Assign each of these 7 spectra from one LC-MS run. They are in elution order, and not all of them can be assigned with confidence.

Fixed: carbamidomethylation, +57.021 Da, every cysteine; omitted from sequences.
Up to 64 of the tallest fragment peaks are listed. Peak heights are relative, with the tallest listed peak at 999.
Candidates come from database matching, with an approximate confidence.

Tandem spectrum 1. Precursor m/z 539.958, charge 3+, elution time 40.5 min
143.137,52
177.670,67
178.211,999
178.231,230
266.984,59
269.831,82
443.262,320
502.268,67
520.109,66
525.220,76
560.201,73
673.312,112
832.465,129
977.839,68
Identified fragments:
  443.26 y(4)
  832.47 y(6)
  673.31 b(6)
ID: TDKQEALFK[GG]PQAK (prob. 0.90)
Modified residues: a diglycine remnant of ubiquitin on K9
Backbone bonds with an ion: 3 of 12
Neutral mass: 1616.852 Da
Residues the ladder does not order: T1-A6, F8-K9, P10-K13

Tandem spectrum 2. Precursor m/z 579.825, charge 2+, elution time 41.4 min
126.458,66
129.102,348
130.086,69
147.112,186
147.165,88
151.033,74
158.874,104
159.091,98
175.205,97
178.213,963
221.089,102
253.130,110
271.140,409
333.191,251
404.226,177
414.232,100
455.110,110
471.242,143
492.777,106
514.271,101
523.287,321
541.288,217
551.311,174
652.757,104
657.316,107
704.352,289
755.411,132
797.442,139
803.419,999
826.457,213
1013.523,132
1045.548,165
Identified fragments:
  147.11 y(1)
  333.19 y(2)
  404.23 y(3)
  541.29 y(4)
  704.35 y(5)
  803.42 y(6)
  1045.55 y(7)
  523.29 y(7)++
  755.41 b(5)
  826.46 b(6)
  129.10 y(1)-H2O
  130.09 y(1)-NH3
  159.09 immonium W
ID: LK[GG]VYHAWK (prob. 0.99)
Modified residues: a diglycine remnant of ubiquitin on K2
Backbone bonds with an ion: 7 of 7
Neutral mass: 1157.635 Da
Residues the ladder does not order: none

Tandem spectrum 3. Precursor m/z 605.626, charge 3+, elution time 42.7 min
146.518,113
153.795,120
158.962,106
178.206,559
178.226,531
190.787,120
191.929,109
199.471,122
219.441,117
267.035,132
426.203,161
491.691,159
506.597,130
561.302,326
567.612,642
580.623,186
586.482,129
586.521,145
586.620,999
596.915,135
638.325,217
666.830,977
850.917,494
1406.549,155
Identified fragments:
  561.30 y(5)
  638.33 y(12)++
  666.83 y(13)++
ID: [Gln->pyro-Glu]-QEK[GG]GGSRGEEVGELSR (prob. 0.60)
Neutral mass: 1813.856 Da

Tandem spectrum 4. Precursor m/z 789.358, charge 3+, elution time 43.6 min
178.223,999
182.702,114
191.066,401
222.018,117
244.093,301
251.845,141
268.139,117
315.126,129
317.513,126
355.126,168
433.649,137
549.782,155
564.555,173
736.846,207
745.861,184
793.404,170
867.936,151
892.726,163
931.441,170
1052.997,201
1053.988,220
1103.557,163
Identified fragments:
  191.07 y(2)
  745.86 b(14)++
  931.44 b(17)++
  1053.00 b(19)++
  244.09 y(3)-H2O
  549.78 b(10)-H2O++
  736.85 b(14)-H2O++
  793.40 b(15)-H2O++
ID: KASK[GG]TAENATSGETLEENEAGD (prob. 0.30); alternatively K[GG]ASKTAENATSGETLEENEAGD (prob. 0.25)
Localization is not certain.
Neutral mass: 2365.052 Da

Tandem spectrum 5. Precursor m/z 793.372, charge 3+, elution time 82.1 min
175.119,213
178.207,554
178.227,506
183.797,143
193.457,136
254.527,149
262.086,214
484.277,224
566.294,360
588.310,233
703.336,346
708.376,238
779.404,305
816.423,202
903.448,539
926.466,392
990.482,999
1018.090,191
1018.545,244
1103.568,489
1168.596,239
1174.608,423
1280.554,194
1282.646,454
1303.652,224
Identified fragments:
  175.12 y(1)
  566.29 y(4)
  779.40 y(6)
  926.47 y(7)
  1168.60 y(8)
  1282.65 y(9)
  262.09 b(2)
ID: TCNTMNQFVNK[GG]FNVLYDR (prob. 0.90)
Modified residues: a diglycine remnant of ubiquitin on K11
Backbone bonds with an ion: 7 of 17
Neutral mass: 2377.094 Da
Residues the ladder does not order: T1-C2, N3-V9, N13-V14, L15-D17

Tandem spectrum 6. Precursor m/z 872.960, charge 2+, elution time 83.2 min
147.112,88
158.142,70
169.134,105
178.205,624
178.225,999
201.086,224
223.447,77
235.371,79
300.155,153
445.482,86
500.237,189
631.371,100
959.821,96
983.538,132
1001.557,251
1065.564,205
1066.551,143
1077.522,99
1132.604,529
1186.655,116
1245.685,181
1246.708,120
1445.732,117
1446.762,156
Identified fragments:
  147.11 y(1)
  631.37 y(4)
  1001.56 y(7)
  1132.60 y(8)
  1245.69 y(9)
  201.09 b(2)
  300.16 b(3)
  500.24 b(5)
  983.54 y(7)-H2O
ID: AEVEAIMEQLK[GG]ELK (prob. 0.98)
Modified residues: a diglycine remnant of ubiquitin on K11
Backbone bonds with an ion: 7 of 13
Neutral mass: 1743.905 Da
Residues the ladder does not order: A1-E2, E4-A5, E8-L10, K11-L13

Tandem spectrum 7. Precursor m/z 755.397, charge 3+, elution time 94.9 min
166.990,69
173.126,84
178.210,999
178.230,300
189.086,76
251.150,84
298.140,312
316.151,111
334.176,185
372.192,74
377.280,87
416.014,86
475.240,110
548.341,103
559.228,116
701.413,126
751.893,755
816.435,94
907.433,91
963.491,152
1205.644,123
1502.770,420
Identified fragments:
  475.24 y(3)
  701.41 y(5)
  816.44 y(6)
  963.49 y(7)
  1205.64 y(8)
  1502.77 y(11)
  751.89 y(11)++
  316.15 b(3)
  298.14 b(3)-H2O
  189.09 a(2)
  334.18 int VYA
ID: DTVYAVIPAEK[GG]FDLIWNR (prob. 0.90)
Modified residues: a diglycine remnant of ubiquitin on K11
Backbone bonds with an ion: 7 of 17
Neutral mass: 2263.169 Da
Residues the ladder does not order: D1-V3, Y4-I7, P8-E10, W16-R18

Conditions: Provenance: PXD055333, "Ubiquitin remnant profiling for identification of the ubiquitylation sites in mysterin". The sample material stems from Homo sapiens. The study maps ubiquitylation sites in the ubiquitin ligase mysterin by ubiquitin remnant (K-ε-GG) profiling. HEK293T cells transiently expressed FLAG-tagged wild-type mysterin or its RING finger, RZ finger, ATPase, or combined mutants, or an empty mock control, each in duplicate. The sample was digested using trypsin. MS2 spectra: HCD, acquired on Orbitrap Fusion Lumos.